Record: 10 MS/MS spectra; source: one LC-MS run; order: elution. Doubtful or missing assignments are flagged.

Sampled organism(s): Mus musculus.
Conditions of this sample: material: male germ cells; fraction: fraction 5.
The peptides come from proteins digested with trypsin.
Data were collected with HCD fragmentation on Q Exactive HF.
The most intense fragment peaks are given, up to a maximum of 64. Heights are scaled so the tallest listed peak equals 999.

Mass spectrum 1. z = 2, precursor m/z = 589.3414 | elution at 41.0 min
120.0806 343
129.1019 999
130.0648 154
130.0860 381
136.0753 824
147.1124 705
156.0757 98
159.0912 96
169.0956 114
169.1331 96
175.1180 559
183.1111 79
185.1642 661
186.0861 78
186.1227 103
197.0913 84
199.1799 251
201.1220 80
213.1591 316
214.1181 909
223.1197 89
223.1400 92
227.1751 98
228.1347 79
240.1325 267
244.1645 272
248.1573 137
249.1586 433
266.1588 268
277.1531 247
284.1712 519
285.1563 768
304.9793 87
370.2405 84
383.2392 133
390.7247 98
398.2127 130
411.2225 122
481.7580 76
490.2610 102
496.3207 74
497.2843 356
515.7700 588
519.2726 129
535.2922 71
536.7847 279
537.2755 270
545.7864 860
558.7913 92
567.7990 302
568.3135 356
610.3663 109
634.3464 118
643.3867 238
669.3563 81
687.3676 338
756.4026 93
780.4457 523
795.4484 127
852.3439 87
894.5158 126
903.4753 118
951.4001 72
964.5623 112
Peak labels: 147.1124 is y1 +K | 284.1712 is y2 +H | 383.2392 is y3 +V | 496.3207 is y4 +L | 643.3867 is y5 +F | 780.4457 is y6 +H | 390.7247 is y6++ | 964.5623 is y8 +AI | 214.1181 is b2 +VN | 285.1563 is b3 +A | 535.2922 is b5 +IH | 795.4484 is b7 +FL | 894.5158 is b8 +V | 129.1019 is y1-H2O | 130.0860 is y1-NH3 | 266.1588 is y2-H2O | 197.0913 is b2-NH3 | 186.1227 is a2 | 497.2843 is int(HFLV) | 120.0806 is imm F
Peptide call: VNAIHFLVHK
Match probability: 0.99

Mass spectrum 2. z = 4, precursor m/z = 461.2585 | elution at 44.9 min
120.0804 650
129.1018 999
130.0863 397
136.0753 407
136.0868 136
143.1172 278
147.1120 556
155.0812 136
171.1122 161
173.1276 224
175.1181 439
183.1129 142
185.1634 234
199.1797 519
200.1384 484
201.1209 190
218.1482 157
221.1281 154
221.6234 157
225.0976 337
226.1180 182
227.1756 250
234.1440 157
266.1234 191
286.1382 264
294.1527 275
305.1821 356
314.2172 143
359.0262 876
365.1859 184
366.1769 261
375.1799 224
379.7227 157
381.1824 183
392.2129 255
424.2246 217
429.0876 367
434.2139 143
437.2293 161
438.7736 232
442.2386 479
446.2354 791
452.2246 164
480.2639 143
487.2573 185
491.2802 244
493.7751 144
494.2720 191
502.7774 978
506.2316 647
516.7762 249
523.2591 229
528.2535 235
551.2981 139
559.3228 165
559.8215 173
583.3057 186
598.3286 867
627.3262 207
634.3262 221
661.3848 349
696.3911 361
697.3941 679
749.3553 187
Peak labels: 147.1120 is y1 +K | 218.1482 is y2 +A | 305.1821 is y3 +S | 442.2386 is y4 +H | 221.6234 is y4++ | 598.3286 is y6 +GV | 697.3941 is y7 +V | 506.2316 is b4 | 634.3262 is b5 +K | 749.3553 is b6 +D | 375.1799 is b6++ | 516.7762 is b9++ +GLL | 129.1018 is y1-H2O | 130.0863 is y1-NH3 | 200.1384 is y2-H2O | 201.1209 is y2-NH3 | 424.2246 is y4-H2O | 366.1769 is b6-H2O++ | 286.1382 is int(DGL) | 294.1527 is int(GVH) | 120.0804 is imm F
Peptide call: RFSDKDGLLIVGVHSAK
Match probability: 0.99

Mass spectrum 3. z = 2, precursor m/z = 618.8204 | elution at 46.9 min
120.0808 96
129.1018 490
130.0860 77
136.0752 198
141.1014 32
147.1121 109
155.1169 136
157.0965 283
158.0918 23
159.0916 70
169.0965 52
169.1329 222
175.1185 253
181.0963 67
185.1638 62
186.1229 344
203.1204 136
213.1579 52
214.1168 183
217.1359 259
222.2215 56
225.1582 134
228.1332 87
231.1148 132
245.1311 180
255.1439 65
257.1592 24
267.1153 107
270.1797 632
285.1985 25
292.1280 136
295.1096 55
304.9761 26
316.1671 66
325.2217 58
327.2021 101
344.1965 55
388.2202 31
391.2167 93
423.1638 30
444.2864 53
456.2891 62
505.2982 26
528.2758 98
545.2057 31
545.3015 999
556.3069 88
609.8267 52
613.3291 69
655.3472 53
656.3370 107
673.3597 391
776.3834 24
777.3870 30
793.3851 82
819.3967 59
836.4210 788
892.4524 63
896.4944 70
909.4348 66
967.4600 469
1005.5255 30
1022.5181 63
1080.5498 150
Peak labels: 175.1185 is y1 +R | 545.3015 is y5 | 673.3597 is y6 +Q | 836.4210 is y7 +Y | 967.4600 is y8 +M | 1080.5498 is y9 +L | 157.0965 is b2 +GV | 270.1797 is b3 +L | 158.0918 is y1-NH3 | 257.1592 is y2-NH3 | 528.2758 is y5-NH3 | 655.3472 is y6-H2O | 656.3370 is y6-NH3 | 819.3967 is y7-NH3 | 129.1018 is a2 | 185.1638 is int(VL-CO) | 213.1579 is int(VL) | 217.1359 is int(LM-CO) | 245.1311 is int(LM) | 267.1153 is int(MY-CO) | 292.1280 is int(YQ) | 295.1096 is int(MY) | 344.1965 is int(VLM) | 136.0752 is imm Y
Peptide call: GVLMYQPSSVR
Match probability: 0.99

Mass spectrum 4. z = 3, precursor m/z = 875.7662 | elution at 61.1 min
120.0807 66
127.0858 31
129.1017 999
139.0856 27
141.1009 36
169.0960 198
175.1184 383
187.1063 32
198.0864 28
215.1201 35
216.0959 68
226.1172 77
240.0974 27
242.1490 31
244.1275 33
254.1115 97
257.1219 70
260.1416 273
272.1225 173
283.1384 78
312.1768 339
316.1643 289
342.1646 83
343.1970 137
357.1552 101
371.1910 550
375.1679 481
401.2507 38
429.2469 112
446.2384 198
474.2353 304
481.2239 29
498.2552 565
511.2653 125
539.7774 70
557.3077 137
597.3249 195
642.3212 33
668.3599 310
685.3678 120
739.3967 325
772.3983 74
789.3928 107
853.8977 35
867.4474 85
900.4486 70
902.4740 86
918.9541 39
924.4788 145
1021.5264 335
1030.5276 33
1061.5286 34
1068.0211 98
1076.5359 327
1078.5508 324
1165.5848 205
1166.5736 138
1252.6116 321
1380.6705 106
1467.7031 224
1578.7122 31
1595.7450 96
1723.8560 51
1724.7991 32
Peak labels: 175.1184 is y1 +R | 312.1768 is y2 +H | 498.2552 is y3 +W | 597.3249 is y4 +V | 668.3599 is y5 +A | 739.3967 is y6 +A | 867.4474 is y7 +Q | 924.4788 is y8 +G | 1021.5264 is y9 +P | 511.2653 is y9++ | 1078.5508 is y10 +G | 539.7774 is y10++ | 1165.5848 is y11 +S | 1252.6116 is y12 +S | 1380.6705 is y13 +Q | 1467.7031 is y14 +S | 918.9541 is y17++ +LQQ | 1076.5359 is y20++ +PAF | 260.1416 is b2 +MK | 375.1679 is b3 +D | 474.2353 is b4 +V | 642.3212 is b6 +PA | 789.3928 is b7 +F | 902.4740 is b8 +L | 1030.5276 is b9 +Q | 481.2239 is y3-NH3 | 1061.5286 is y10-NH3 | 853.8977 is y16-NH3++ | 1068.0211 is y20-NH3++ | 357.1552 is b3-H2O | 446.2384 is a4 | 141.1009 is int(PA-CO) | 169.0960 is int(PA) | 198.0864 is int(QS-H2O) | 216.0959 is int(QS) | 242.1490 is int(LQ) | 244.1275 is int(KD) | 257.1219 is int(QQ) | 283.1384 is int(PGQ) | 316.1643 is int(PAF) | 343.1970 is int(KDV) | 429.2469 is int(PAFL) | 557.3077 is int(PAFLQ) | 685.3678 is int(PAFLQQ) | 120.0807 is imm F
Peptide call: MKDVPAFLQQSQSSGPGQAAVWHR
Match probability: 0.99

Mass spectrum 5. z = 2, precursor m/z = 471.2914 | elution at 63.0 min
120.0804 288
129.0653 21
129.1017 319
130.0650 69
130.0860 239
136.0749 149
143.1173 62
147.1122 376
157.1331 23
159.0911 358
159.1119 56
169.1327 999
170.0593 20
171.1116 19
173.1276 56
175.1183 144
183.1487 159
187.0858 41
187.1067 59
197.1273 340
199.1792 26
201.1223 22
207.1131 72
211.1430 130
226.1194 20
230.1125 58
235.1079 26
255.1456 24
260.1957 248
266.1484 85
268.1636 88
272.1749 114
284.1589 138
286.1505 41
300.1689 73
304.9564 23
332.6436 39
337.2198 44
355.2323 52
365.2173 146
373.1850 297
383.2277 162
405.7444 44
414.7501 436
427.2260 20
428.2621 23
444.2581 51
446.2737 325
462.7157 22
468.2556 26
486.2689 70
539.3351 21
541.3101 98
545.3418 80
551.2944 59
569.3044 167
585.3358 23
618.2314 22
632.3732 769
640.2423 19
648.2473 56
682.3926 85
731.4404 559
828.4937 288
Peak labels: 147.1122 is y1 +K | 260.1957 is y2 +I | 446.2737 is y3 +W | 545.3418 is y4 +V | 632.3732 is y5 +S | 731.4404 is y6 +V | 828.4937 is y7 +P | 414.7501 is y7++ | 211.1430 is b2 +IP | 682.3926 is b6 | 129.1017 is y1-H2O | 130.0860 is y1-NH3 | 428.2621 is y3-H2O | 405.7444 is y7-H2O++ | 183.1487 is a2 | 159.1119 is int(VS-CO) | 169.1327 is int(PV-CO) | 187.1067 is int(VS) | 197.1273 is int(PV) | 266.1484 is int(PVS-H2O) | 272.1749 is int(WI-CO) | 284.1589 is int(PVS) | 300.1689 is int(WI) | 373.1850 is int(SVW) | 383.2277 is int(PVSV) | 486.2689 is int(SVWI) | 569.3044 is int(PVSVW) | 159.0911 is imm W
Peptide call: IPVSVWIK
Match probability: 0.99

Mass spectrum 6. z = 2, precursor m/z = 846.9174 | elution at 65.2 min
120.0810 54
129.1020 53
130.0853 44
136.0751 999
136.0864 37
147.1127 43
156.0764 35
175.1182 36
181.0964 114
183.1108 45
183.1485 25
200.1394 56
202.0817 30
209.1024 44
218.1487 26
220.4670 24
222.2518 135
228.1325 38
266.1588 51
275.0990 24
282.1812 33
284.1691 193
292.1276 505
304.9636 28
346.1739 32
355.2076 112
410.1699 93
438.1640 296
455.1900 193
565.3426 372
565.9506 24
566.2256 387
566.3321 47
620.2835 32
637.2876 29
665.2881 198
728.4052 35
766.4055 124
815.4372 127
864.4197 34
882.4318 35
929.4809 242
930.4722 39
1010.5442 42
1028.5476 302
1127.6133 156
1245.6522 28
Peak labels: 147.1127 is y1 +K | 284.1691 is y2 +H | 355.2076 is y3 +A | 565.3426 is y5 +PL | 728.4052 is y6 +Y | 815.4372 is y7 +S | 929.4809 is y8 +N | 1028.5476 is y9 +V | 1127.6133 is y10 +V | 275.0990 is b2 +(-17.03)-QY | 438.1640 is b3 +Y | 566.2256 is b4 +Q | 665.2881 is b5 +V | 129.1020 is y1-H2O | 130.0853 is y1-NH3 | 266.1588 is y2-H2O | 1010.5442 is y9-H2O | 410.1699 is a3 | 200.1394 is int(QV-CO) | 202.0817 is int(NS) | 209.1024 is int(AH) | 228.1325 is int(QV) | 282.1812 is int(PLA) | 292.1276 is int(YQ) | 455.1900 is int(YYQ) | 136.0751 is imm Y
Peptide call: (-17.03)-QYYQVVNSYPLAHK
Match probability: 0.99

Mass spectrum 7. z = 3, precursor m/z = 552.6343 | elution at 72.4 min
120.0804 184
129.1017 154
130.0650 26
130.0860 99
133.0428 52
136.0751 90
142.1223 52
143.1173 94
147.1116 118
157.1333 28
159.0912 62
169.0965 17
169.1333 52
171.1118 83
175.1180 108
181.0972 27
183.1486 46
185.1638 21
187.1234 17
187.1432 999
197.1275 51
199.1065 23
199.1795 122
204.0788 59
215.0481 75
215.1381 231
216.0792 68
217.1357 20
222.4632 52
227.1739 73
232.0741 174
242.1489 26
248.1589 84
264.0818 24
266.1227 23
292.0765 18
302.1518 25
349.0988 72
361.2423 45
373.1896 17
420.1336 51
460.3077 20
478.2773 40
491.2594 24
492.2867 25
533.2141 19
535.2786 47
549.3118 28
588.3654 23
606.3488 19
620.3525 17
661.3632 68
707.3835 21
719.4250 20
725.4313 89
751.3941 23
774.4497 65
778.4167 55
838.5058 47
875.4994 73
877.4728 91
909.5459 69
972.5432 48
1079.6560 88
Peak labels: 147.1116 is y1 +K | 248.1589 is y2 +T | 361.2423 is y3 +L | 460.3077 is y4 +V | 588.3654 is y5 +Q | 725.4313 is y6 +H | 838.5058 is y7 +I | 909.5459 is y8 +A | 1079.6560 is y10 +GL | 215.1381 is b2 +TL | 129.1017 is y1-H2O | 130.0860 is y1-NH3 | 197.1275 is b2-H2O | 187.1432 is a2 | 143.1173 is int(GL-CO) | 171.1118 is int(GL) | 204.0788 is int(AC(+57.02)-CO) | 232.0741 is int(AC(+57.02)) | 242.1489 is int(GLA) | 264.0818 is int(C(+57.02)M-CO) | 266.1227 is int(HQ) | 292.0765 is int(C(+57.02)M) | 302.1518 is int(MGL) | 349.0988 is int(C(+57.02)MG) | 373.1896 is int(MGLA) | 420.1336 is int(AC(+57.02)MG) | 478.2773 is int(IHQV) | 133.0428 is imm C(cam)
Peptide call: TLAC(+57.02)MGLAIHQVLTK
Match probability: 0.99

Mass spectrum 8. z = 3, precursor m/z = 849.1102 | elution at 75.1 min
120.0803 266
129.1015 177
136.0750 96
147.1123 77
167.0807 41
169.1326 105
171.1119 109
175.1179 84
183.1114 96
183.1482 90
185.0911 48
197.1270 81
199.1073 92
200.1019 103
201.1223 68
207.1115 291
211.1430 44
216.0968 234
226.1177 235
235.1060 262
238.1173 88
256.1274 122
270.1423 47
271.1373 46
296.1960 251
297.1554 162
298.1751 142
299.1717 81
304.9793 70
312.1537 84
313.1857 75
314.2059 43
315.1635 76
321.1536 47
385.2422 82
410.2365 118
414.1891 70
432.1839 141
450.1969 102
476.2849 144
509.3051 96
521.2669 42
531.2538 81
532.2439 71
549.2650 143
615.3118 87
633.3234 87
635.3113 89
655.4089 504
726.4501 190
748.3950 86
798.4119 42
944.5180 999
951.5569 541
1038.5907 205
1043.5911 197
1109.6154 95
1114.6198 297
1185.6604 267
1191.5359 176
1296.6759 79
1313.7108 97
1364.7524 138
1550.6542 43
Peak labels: 147.1123 is y1 +K | 655.4089 is y6 | 726.4501 is y7 +A | 951.5569 is y9 +PQ | 476.2849 is y9++ | 1038.5907 is y10 +S | 1109.6154 is y11 +A | 1364.7524 is y14 +PSA | 235.1060 is b2 +SF | 450.1969 is b4 +SQ | 549.2650 is b5 +V | 129.1015 is y1-H2O | 432.1839 is b4-H2O | 531.2538 is b5-H2O | 532.2439 is b5-NH3 | 207.1115 is a2 | 521.2669 is a5 | 238.1173 is int(PSA-H2O) | 256.1274 is int(PSA) | 297.1554 is int(PQA) | 298.1751 is int(PLS) | 313.1857 is int(ALQ) | 315.1635 is int(SQV) | 410.2365 is int(PALQ) | 509.3051 is int(PALQV) | 633.3234 is int(PLSTFS) | 120.0803 is imm F
Peptide call: SFSQVPLSTFSPSAASPQAPALQVK
Match probability: 0.90

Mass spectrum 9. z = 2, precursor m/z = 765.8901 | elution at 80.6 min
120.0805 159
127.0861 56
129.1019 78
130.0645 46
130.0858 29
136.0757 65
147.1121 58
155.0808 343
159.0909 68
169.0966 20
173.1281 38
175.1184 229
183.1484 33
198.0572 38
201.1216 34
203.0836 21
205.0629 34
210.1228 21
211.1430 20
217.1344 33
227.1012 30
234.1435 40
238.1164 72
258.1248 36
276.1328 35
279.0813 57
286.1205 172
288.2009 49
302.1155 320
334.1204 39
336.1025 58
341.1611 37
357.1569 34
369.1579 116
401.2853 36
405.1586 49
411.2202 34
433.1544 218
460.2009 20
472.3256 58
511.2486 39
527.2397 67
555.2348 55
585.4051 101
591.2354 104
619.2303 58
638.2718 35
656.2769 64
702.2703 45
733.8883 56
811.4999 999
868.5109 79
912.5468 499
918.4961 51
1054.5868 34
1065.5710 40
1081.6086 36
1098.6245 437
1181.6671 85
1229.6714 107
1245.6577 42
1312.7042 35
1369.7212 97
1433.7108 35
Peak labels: 175.1184 is y1 +R | 288.2009 is y2 +L | 401.2853 is y3 +L | 472.3256 is y4 +A | 585.4051 is y5 +L | 811.4999 is y7 +PE | 912.5468 is y8 +T | 1098.6245 is y9 +W | 1245.6577 is y10 +M(+15.99) | 1433.7108 is y12 +GM | 155.0808 is b2 +PG | 286.1205 is b3 +M | 433.1544 is b4 +M(+15.99) | 619.2303 is b5 +W | 1181.6671 is y10-CH4SO | 1312.7042 is y11-CH4SO | 1369.7212 is y12-CH4SO | 369.1579 is b4-CH4SO | 555.2348 is b5-CH4SO | 702.2703 is b6-H2O | 127.0861 is a2 | 258.1248 is a3 | 405.1586 is a4 | 591.2354 is a5 | 733.8883 is p-CH4SO++ | 227.1012 is int(PE) | 279.0813 is int(MM(+15.99)) | 334.1204 is int(M(+15.99)W) | 336.1025 is int(GMM(+15.99)) | 411.2202 is int(PELA) | 159.0909 is imm W
Peptide call: PGMM(+15.99)WTPELALLR
Match probability: 0.55
Runners-up: PGM(+15.99)MWTPELALLR - 0.40

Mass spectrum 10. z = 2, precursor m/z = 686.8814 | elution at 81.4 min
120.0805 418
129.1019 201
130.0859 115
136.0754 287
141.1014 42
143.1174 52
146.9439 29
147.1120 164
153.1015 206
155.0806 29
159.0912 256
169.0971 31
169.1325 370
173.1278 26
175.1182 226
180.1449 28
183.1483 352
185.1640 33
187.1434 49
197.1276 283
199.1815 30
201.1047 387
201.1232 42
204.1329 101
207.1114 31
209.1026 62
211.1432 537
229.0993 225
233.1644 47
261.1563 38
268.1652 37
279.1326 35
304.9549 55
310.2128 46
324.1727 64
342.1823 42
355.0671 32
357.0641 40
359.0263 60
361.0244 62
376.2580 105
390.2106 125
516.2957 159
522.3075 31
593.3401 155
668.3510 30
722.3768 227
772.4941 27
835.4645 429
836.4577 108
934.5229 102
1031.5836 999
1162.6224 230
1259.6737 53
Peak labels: 175.1182 is y1 +R | 522.3075 is y4 +SIF | 593.3401 is y5 +A | 722.3768 is y6 +E | 835.4645 is y7 +L | 934.5229 is y8 +V | 1031.5836 is y9 +P | 516.2957 is y9++ | 1162.6224 is y10 +M | 1259.6737 is y11 +P | 211.1432 is b2 +IP | 342.1823 is b3 +M | 324.1727 is b3-H2O | 183.1483 is a2 | 169.1325 is int(PV-CO) | 173.1278 is int(SI-CO) | 197.1276 is int(PV) | 201.1047 is int(PM-CO) | 201.1232 is int(SI) | 229.0993 is int(PM) | 233.1644 is int(IF-CO) | 261.1563 is int(IF) | 310.2128 is int(PVL) | 120.0805 is imm F
Peptide call: IPMPVLEASIFR
Match probability: 0.99